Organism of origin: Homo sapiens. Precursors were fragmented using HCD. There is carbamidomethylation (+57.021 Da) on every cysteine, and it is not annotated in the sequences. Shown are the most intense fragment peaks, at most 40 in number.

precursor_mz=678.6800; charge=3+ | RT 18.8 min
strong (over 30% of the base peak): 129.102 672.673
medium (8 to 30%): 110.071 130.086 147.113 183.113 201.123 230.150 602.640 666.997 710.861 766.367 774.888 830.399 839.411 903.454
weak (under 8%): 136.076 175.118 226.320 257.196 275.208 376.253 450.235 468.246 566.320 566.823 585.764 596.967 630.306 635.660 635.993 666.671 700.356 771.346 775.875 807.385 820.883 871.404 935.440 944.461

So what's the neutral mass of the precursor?
Computed: 2033.018 Da. Method: (m/z − 1.00728) × 3.

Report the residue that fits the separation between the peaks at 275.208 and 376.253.
The two peaks differ by 101.045; this matches threonine (T), residue mass 101.048.

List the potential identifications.
EVKEQCEERIEEVTKK
Match confidence: 0.99
Other contenders: nothing close

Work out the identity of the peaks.
147.113 y1 +K | 275.208 y2 +K | 376.253 y3 +T | 566.320 y9²⁺ | 710.861 y11²⁺ +CE | 774.888 y12²⁺ +Q | 839.411 y13²⁺ +E | 903.454 y14²⁺ +K | 602.640 y14³⁺ | 635.660 y15³⁺ +V | 944.461 b15²⁺ | 129.102 y1-H2O | 130.086 y1-NH3 | 257.196 y2-H2O | 766.367 y12-NH3²⁺ | 830.399 y13-H2O²⁺ | 468.246 b4-H2O | 585.764 b9-H2O²⁺ | 771.346 b12-H2O²⁺ | 820.883 b13-H2O²⁺ | 871.404 b14-H2O²⁺ | 201.123 a2 | 672.673 prec-H2O³⁺ | 230.150 internal TK | 635.993 y15³⁺ M+1